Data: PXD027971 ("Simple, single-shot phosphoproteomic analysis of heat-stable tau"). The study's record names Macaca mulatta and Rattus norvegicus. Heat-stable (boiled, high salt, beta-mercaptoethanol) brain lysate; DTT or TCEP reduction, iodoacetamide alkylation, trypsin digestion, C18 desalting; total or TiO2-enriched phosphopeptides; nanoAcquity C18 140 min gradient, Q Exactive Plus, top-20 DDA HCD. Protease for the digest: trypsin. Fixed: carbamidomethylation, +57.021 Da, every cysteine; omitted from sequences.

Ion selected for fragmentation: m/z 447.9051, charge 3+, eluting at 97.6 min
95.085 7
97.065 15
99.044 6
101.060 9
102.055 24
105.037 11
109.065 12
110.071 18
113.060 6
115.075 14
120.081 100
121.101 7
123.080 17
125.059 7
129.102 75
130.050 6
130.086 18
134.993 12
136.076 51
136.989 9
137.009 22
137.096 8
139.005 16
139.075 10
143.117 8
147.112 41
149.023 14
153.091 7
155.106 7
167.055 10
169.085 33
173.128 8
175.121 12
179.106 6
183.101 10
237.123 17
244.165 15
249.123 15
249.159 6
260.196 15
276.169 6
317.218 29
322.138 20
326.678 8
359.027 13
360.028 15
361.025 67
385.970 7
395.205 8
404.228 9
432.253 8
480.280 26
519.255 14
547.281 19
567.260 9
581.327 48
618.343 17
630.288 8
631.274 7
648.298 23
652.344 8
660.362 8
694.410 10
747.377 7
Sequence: KFQDEITYGLK, probability 0.99
PTMs: none | Molecular formula: C62H96N14O19 | Error: -3.1 ppm | Backbone bonds with an ion: 9 of 10
Peak labels: 147.11 y1 +K, 260.20 y2 +L, 317.22 y3 +G, 480.28 y4 +Y, 581.33 y5 +T, 694.41 y6 +I, 276.17 b2 +KF, 404.23 b3 +Q, 519.26 b4 +D, 648.30 b5 +E, 129.10 y1-18, 130.09 y1-17, 630.29 b5-18, 631.27 b5-17, 322.14 internal TYG, 102.06 Imm-E, 120.08 Imm-F, 136.08 Imm-Y